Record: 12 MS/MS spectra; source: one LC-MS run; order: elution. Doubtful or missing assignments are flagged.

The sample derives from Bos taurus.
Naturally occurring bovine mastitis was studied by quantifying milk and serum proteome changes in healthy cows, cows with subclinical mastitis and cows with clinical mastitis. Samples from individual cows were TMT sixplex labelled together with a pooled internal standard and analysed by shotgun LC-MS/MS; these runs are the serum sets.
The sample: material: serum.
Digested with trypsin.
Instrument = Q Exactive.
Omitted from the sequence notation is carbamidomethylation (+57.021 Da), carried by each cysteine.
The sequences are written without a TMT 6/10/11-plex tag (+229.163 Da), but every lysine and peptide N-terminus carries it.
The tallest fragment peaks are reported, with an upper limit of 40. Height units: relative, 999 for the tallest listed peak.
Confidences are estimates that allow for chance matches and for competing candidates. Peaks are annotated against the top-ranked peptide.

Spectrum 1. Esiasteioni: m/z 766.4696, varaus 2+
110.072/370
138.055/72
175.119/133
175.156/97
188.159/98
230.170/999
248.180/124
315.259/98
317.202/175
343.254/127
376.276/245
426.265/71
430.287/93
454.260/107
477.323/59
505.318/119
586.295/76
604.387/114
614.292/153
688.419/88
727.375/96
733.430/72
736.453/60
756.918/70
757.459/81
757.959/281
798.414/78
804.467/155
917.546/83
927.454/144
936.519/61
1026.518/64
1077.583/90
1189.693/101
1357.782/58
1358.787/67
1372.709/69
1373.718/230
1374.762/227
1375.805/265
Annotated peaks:
y(1) 175.119
y(8) 1189.693
b(1) 343.254
b(2) 430.287
a(1) 315.259
precursor-H2O++ 757.459
precursor-NH3++ 757.959
cleaved tag 230.170
Top candidate: LSINTQNKR (0.90)
Calculated mass: 1530.9248 Da | Mass error: -0.1 ppm
Likely co-fragmented peptide: SHCIAEVEK/2 at m/z 765.92, with y(1) 376.276, b(2) 454.260, y(2) 505.318, y(3) 604.387, b(3) 614.292, b(4) 727.375, y(4) 733.430, b(5) 798.414, y(5) 804.467, y(6) 917.546, b(6) 927.454, b(7) 1026.518, y(7) 1077.583

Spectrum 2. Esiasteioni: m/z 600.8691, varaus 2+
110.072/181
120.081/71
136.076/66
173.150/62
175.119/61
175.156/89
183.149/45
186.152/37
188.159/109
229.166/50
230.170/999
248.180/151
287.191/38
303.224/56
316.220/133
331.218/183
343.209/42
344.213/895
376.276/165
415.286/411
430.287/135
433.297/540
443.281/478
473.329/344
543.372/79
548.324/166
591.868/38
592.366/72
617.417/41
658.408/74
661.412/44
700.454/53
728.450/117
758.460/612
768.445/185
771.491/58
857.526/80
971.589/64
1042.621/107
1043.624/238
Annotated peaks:
y(1) 376.276
y(2) 433.297
y(3) 548.324
y(4) 661.412
y(5) 758.460
y(6) 857.526
b(1) 344.213
b(2) 443.281
b(5) 768.445
a(1) 316.220
a(2) 415.286
precursor-H2O++ 591.868
cleaved tag 230.170
Top candidate: NVPIDGK (0.99)
Calculated mass: 1199.7280 Da | Mass error: -3.6 ppm

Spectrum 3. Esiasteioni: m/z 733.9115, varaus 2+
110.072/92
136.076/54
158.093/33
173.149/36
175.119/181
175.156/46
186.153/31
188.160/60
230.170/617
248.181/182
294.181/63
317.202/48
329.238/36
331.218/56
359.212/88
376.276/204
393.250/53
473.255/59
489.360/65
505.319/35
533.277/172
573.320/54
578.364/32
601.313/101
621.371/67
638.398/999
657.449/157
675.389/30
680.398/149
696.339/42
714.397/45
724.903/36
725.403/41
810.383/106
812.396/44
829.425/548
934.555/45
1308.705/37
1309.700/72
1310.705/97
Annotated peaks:
y(1) 175.119
y(6) 638.398
b(1) 359.212
b(2) 473.255
b(3) 601.313
b(4) 714.397
b(5) 829.425
y(1)-NH3 158.093
y(6)-NH3 621.371
b(5)-NH3 812.396
a(1) 331.218
a(3) 573.320
precursor-H2O++ 724.903
precursor-NH3++ 725.403
int PPV 294.181
int PPVV 393.250
cleaved tag 230.170
Top candidate: ENQIDPPVVAR (0.99)
Calculated mass: 1465.8092 Da | Mass error: -0.5 ppm

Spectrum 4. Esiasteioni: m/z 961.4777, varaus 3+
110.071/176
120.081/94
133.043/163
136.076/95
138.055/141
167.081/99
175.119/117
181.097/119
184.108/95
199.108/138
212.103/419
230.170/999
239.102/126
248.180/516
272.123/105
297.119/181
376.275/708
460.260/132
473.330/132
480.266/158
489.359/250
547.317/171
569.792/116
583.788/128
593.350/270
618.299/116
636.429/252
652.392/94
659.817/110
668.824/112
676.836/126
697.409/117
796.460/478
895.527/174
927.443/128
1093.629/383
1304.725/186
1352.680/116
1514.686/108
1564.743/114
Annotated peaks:
y(1) 376.275
y(2) 489.359
y(3) 636.429
y(4) 796.460
y(5) 895.527
y(7) 1093.629
y(7)++ 547.317
y(9) 1304.725
b(2) 480.266
b(3) 593.350
b(12)-CH4SO 1514.686
imm(F) 120.081
imm(C(cam)) 133.043
imm(Y) 136.076
cleaved tag 230.170
Top candidate: SYLSM[Oxidation]VGSCCTSPNPTVCFLK (0.90)
Calculated mass: 2881.3888 Da | Mass error: +7.8 ppm

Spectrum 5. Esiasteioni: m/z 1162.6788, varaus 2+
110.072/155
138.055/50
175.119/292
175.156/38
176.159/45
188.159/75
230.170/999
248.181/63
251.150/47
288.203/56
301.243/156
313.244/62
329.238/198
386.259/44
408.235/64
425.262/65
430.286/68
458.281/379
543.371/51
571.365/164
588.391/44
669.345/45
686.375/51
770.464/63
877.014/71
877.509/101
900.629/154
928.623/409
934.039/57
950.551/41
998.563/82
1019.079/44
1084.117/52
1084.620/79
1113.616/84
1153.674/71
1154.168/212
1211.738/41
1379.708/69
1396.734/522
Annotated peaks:
y(1) 175.119
y(2) 288.203
y(3) 425.262
y(5) 686.375
y(9) 1113.616
y(12) 1396.734
y(14)++ 934.039
y(15)++ 998.563
b(1) 329.238
b(2) 458.281
b(3) 571.365
b(4) 928.623
b(7) 1211.738
b(10)++ 770.464
b(12)++ 877.014
b(13)++ 950.551
b(14)++ 1019.079
y(3)-NH3 408.235
y(5)-NH3 669.345
y(12)-NH3 1379.708
a(1) 301.243
a(2) 430.286
a(3) 543.371
a(4) 900.629
precursor-H2O++ 1153.674
precursor-NH3++ 1154.168
int HL 251.150
imm(H) 110.072
cleaved tag 230.170
b(12)++ isotope 877.509
Top candidate: VELKPGETLNVNFHLR (0.99)
Calculated mass: 2323.3418 Da | Mass error: +0.5 ppm

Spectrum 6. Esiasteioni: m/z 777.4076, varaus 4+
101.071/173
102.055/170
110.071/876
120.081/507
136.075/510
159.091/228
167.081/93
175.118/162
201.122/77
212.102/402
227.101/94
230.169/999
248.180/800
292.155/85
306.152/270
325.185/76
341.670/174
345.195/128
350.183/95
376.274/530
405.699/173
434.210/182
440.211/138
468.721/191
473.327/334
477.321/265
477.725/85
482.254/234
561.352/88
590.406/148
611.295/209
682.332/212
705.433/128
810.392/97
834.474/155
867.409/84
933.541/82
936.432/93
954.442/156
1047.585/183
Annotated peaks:
y(1) 376.274
y(2) 477.321
y(3) 590.406
y(4) 705.433
y(5) 834.474
y(6) 933.541
y(7) 1047.585
b(1) 345.195
b(2) 482.254
b(3) 611.295
b(3)++ 306.152
b(4) 682.332
b(4)++ 341.670
b(5) 810.392
b(5)++ 405.699
b(6) 867.409
b(6)++ 434.210
b(7) 954.442
b(7)++ 477.725
b(7)-H2O 936.432
b(7)-H2O++ 468.721
int PN 212.102
int PNI 325.185
int PNID 440.211
imm(Q) 101.071
imm(E) 102.055
imm(H) 110.071
imm(F) 120.081
cleaved tag 230.169
Top candidate: DHEAQGSPNIDVFLGHINVEDITK (0.99)
Calculated mass: 3105.6137 Da | Mass error: -4.0 ppm

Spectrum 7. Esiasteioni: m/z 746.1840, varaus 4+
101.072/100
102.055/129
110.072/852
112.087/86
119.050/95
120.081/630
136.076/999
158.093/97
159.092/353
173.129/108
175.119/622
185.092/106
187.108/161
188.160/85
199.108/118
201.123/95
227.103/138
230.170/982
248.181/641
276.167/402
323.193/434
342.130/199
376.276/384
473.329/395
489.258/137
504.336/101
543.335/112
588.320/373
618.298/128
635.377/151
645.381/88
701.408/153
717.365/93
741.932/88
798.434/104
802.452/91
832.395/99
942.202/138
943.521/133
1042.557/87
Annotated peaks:
y(1) 175.119
y(5) 645.381
y(5)++ 323.193
b(4) 588.320
b(5) 701.408
b(6) 802.452
y(1)-NH3 158.093
y(9)-NH3 1042.557
precursor-NH3++++ 741.932
imm(E) 102.055
imm(R-NH3) 112.087
imm(F) 120.081
cleaved tag 230.170
Top candidate: GATEITTTITKLSFVTVDSNLRR (0.60)

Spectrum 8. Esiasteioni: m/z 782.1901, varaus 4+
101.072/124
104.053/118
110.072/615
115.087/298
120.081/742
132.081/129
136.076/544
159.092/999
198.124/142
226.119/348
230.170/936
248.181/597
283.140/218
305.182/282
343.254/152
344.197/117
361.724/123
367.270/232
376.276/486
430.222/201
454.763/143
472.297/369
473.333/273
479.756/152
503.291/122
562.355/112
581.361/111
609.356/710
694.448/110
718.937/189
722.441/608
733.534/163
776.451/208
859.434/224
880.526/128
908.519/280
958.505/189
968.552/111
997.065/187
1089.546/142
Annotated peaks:
y(1) 376.276
y(2) 733.534
y(2)++ 367.270
y(8)++ 718.937
y(9)++ 776.451
y(13)++ 968.552
y(14)++ 997.065
b(1) 343.254
b(2) 472.297
b(3) 609.356
b(3)++ 305.182
b(4) 722.441
b(4)++ 361.724
b(5) 908.519
b(5)++ 454.763
b(6)++ 503.291
a(3) 581.361
a(4) 694.448
a(5) 880.526
int PQ-CO 198.124
int PQ 226.119
int PQG 283.140
imm(Q) 101.072
imm(H) 110.072
imm(F) 120.081
imm(W) 159.092
cleaved tag 230.170
Top candidate: IEHLWPQGPSTVDAAFLWDKK (0.99)
Calculated mass: 3124.7318 Da | Mass error: -0.2 ppm

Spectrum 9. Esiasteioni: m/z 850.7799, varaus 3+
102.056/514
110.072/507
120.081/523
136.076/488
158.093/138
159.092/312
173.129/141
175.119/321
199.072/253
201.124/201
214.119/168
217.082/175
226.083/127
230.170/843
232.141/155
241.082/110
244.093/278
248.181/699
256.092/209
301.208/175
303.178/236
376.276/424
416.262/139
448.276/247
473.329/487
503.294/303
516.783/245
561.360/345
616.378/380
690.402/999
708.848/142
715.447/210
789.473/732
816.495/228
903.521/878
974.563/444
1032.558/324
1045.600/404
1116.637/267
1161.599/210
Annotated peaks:
y(1) 175.119
y(2) 232.141
y(3) 303.178
y(4) 416.262
y(5) 503.294
y(6) 616.378
y(7) 715.447
y(8) 816.495
y(10) 974.563
y(11) 1045.600
y(12) 1116.637
b(1) 301.208
b(2) 448.276
b(3) 561.360
b(4) 690.402
b(5) 789.473
b(6) 903.521
b(7) 1032.558
b(8) 1161.599
y(1)-NH3 158.093
int TV-CO 173.129
int SE-H2O 199.072
int TV 201.124
int VN 214.119
int SE 217.082
int NE-H2O 226.083
int NE 244.093
imm(E) 102.056
imm(F) 120.081
cleaved tag 230.170
Top candidate: AFLEVNEEGSEAAASTVISIAGR (0.99)
Calculated mass: 2549.3176 Da | Mass error: +0.1 ppm

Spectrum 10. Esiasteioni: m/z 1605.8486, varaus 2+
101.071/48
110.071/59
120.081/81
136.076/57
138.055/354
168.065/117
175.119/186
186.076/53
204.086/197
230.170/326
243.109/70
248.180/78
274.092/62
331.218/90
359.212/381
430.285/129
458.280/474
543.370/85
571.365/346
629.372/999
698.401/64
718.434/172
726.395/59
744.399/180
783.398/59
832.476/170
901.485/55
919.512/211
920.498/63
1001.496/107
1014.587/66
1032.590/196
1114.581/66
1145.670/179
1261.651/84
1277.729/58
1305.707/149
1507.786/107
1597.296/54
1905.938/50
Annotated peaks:
y(1) 175.119
y(6) 629.372
y(7) 744.399
y(10) 1001.496
y(11) 1114.581
y(12) 1261.651
y(14) 1507.786
b(1) 359.212
b(2) 458.280
b(3) 571.365
b(4) 718.434
b(5) 832.476
b(6) 919.512
b(7) 1032.590
b(8) 1145.670
b(9) 1305.707
y(7)-H2O 726.395
b(7)-H2O 1014.587
a(1) 331.218
a(2) 430.285
a(3) 543.370
int GGQ 243.109
imm(Q) 101.071
imm(F) 120.081
cleaved tag 230.170
Top candidate: EVIFNSLLCPSVDFVFLGAEDGGQVLR (0.90)
Calculated mass: 3209.6634 Da | Mass error: +6.0 ppm

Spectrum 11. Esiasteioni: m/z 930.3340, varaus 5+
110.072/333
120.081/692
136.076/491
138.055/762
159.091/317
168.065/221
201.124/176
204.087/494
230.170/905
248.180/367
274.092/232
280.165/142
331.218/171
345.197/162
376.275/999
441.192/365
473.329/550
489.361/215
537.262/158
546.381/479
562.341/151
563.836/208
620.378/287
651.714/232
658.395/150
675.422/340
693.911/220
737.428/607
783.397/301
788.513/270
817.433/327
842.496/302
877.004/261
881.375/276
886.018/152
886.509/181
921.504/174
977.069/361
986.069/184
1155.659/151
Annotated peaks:
y(1) 376.275
y(2) 489.361
y(3) 546.381
y(4) 675.422
y(5) 788.513
b(1) 345.197
b(6)++ 563.836
b(7)++ 620.378
b(8)++ 693.911
b(9)++ 737.428
b(11)++ 842.496
b(12)++ 886.018
b(14)++ 986.069
y(4)-NH3 658.395
b(12)-H2O++ 877.004
b(14)-H2O++ 977.069
int LS 201.124
imm(H) 110.072
imm(F) 120.081
cleaved tag 230.170
Top candidate: DPNKNVIFSPLSISIALAFLSLGAHDHTVTEILEGLK (0.90)
Calculated mass: 4646.6296 Da | Mass error: +0.9 ppm

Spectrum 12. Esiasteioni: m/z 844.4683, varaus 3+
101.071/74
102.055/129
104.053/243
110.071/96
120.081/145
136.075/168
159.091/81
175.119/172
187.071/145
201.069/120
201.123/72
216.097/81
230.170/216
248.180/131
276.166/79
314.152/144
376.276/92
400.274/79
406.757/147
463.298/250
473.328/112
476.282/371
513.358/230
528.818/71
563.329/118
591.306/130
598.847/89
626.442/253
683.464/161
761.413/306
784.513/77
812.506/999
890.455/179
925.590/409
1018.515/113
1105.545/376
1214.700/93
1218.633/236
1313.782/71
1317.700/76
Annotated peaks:
y(1) 175.119
y(2) 276.166
y(4) 476.282
y(5) 591.306
y(7) 761.413
y(8) 890.455
y(9) 1018.515
y(10) 1105.545
y(11) 1218.633
y(12) 1317.700
b(2) 400.274
b(3) 513.358
b(4) 626.442
b(5) 683.464
b(6) 812.506
b(7) 925.590
b(10) 1214.700
a(6) 784.513
int GE 187.071
int LS 201.123
int SQ 216.097
imm(Q) 101.071
imm(E) 102.055
imm(M) 104.053
cleaved tag 230.170
Top candidate: GLLIGEIMSAVLSQEGIDSLTR (0.99)
Calculated mass: 2530.3879 Da | Mass error: -1.9 ppm